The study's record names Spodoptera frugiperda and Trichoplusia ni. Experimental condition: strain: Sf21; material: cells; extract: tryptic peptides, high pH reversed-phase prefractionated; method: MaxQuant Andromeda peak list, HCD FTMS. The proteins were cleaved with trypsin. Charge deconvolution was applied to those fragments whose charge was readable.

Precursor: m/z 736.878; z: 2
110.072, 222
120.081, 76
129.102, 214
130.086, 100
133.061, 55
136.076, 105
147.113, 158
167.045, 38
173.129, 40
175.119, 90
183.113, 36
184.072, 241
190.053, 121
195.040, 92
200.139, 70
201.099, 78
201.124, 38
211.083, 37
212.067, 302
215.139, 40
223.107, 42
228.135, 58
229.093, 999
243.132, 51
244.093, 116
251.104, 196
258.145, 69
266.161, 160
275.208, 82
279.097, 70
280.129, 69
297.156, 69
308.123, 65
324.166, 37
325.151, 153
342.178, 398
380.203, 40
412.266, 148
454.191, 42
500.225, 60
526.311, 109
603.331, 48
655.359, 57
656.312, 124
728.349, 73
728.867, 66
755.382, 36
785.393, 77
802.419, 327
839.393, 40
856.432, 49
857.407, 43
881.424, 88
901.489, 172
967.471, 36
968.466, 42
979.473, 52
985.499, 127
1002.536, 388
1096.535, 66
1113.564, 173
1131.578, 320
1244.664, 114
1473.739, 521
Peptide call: NNLETVFENHKK
Chance of being right: 0.99
Lower-ranked matches: nothing close
Modified residues: none
Formula: C64H101N19O21
Matched intensity: 66%
Bonds covered: 10 of 11
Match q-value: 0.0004
Observed mass: 1471.741 Da
Stretches of unproven order: none
Fragment assignments: y1 (147.113) | y2 (275.208) | y3 (412.266) | y4 (526.311) | y5 (655.359) | y6 (802.419) | y7 (901.489) | y8 (1002.536) | y9 (1131.578) | y10 (1244.664) | b2 (229.093) | b3 (342.178) | y1-H2O (129.102) | y1-NH3 (130.086) | y6-NH3 (785.393) | y9-H2O (1113.564) | b2-H2O (211.083) | b2-NH3 (212.067) | b3-H2O (324.166) | b3-NH3 (325.151) | b4-NH3 (454.191) | a2 (201.099) | TV-CO internal (173.129) | TV-H2O internal (183.113) | NL-CO internal (200.139) | TV internal (201.124) | LE-CO internal (215.139) | NL internal (228.135) | LE internal (243.132) | EN internal (244.093) | HK internal (266.161) | NHK internal (380.203) | Imm-H (110.072) | Imm-F (120.081)